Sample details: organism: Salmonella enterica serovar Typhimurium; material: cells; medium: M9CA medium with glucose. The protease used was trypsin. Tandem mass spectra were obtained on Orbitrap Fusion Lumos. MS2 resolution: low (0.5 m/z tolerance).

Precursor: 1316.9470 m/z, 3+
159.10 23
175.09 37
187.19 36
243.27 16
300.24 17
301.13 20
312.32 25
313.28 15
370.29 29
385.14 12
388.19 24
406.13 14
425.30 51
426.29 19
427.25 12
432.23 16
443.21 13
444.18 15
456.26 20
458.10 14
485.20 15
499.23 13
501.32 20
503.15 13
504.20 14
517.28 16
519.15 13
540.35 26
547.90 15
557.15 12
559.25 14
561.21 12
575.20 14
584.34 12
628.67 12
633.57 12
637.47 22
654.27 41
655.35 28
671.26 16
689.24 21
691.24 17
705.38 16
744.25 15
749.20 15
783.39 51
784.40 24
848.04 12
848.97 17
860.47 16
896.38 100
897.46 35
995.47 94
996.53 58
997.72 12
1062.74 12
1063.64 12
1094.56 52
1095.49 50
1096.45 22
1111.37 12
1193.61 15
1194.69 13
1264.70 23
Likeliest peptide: SVNSMGLGM[Oxidation]M[Oxidation]GGGSLDDALGELETGSADAVVVLENDLHR [more likely than not] or SVNSM[Oxidation]GLGMM[Oxidation]GGGSLDDALGELETGSADAVVVLENDLHR [less likely] or SVNSM[Oxidation]GLGM[Oxidation]MGGGSLDDALGELETGSADAVVVLENDLHR [less likely]
The doubt is over which residue is modified.
Observed mass: 3947.819 Da
Peak annotations (first sequence): 159.10 is a2+; 175.09 is y1+; 187.19 is b2+; 301.13 is b3+; 388.19 is b4+; 425.30 is y3+; 426.29 is y3+ isotope; 519.15 is b5+; 540.35 is y4+; 547.90 is y9++; 559.25 is b6-NH3+; 654.27 is y5+; 671.26 is b7-H2O+; 689.24 is b7+; 783.39 is y6+; 784.40 is y6+ isotope; 896.38 is y7+; 897.46 is y7+ isotope; 995.47 is y8+; 996.53 is y8+ isotope; 1094.56 is y9+; 1193.61 is y10+; 1194.69 is y10+ isotope; 1264.70 is y11+